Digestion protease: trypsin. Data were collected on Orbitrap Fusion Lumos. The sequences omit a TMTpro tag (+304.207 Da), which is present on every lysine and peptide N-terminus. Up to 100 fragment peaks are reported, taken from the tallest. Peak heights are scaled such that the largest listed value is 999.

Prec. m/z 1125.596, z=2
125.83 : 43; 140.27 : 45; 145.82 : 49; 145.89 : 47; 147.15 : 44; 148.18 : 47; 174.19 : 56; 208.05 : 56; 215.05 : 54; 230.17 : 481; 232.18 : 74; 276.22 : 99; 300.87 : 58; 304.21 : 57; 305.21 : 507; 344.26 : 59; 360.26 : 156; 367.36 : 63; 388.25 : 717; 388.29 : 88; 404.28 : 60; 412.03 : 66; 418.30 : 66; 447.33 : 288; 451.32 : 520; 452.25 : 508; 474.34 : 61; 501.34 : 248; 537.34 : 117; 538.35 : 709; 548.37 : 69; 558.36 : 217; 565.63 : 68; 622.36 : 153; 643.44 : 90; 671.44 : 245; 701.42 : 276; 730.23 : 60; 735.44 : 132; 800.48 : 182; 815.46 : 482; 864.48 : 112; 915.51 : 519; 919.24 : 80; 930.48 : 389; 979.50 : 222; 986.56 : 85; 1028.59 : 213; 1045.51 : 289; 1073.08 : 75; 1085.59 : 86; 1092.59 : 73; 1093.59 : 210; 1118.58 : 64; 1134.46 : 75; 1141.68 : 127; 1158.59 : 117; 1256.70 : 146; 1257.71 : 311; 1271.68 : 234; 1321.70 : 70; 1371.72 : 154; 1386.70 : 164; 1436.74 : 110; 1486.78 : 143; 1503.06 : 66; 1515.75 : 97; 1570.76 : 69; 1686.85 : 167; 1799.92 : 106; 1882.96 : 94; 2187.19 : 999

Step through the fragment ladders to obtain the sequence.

The precursor, m/z 1125.596 with charge state 2+, has neutral mass 2249.177 Da.

Take water plus a proton (19.018) as the start and read the y series from the C-terminus:
y1 451.32: +432.30 = K(+304.21)
y2 538.35: +87.03 = S
y3 701.42: +163.07 = Y
y4 815.46: +114.04 = N
y5 930.48: +115.02 = D
y6 1045.51: +115.03 = D
y7 1158.59: +113.08 = L/I
y8 1271.68: +113.09 = L/I
y9 1386.70: +115.02 = D
y10 1515.75: +129.05 = E
Step from the last y ion to MH+: 734.43 = an unread stretch

b ladder, read from the N-terminal end, beginning with a proton (1.007):
b1 452.25: +451.24 = M(+15.99) with the terminal +304.21
b3 622.36: +170.11 = a gap that may be A + V, or G + L/I (this step gives no order)
b4 735.44: +113.08 = L/I
b5 864.48: +129.04 = E
b6 979.50: +115.02 = D
b7 1092.59: +113.09 = L/I

Putting the steps together: M(+15.99)<gap 170.11>LEDLLDDNYSK. This is not a full sequence. L = Leu or Ile.

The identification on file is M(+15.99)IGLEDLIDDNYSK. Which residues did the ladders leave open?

170.11 = IG (calculated 170.106)
Whole peptide: calculated 2249.175 Da, measured 2249.177.

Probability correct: 99%
Peaks accounted for: [(305.21, "cleaved tag"), (451.32, "y1"), (452.25, "b1"), (501.34, "b2-CH4SO"), (537.34, "a2"), (538.35, "y2"), (558.36, "b3-CH4SO"), (622.36, "b3"), (671.44, "b4-CH4SO"), (701.42, "y3"), (735.44, "b4"), (800.48, "b5-CH4SO"), (815.46, "y4"), (864.48, "b5"), (915.51, "b6-CH4SO"), (930.48, "y5"), (979.50, "b6"), (1028.59, "b7-CH4SO"), (1045.51, "y6"), (1092.59, "b7"), (1093.59, "p-CH4SO²⁺"), (1141.68, "b8-CH4SO"), (1158.59, "y7"), (1256.70, "b9-CH4SO"), (1271.68, "y8"), (1386.70, "y9"), (1515.75, "y10")]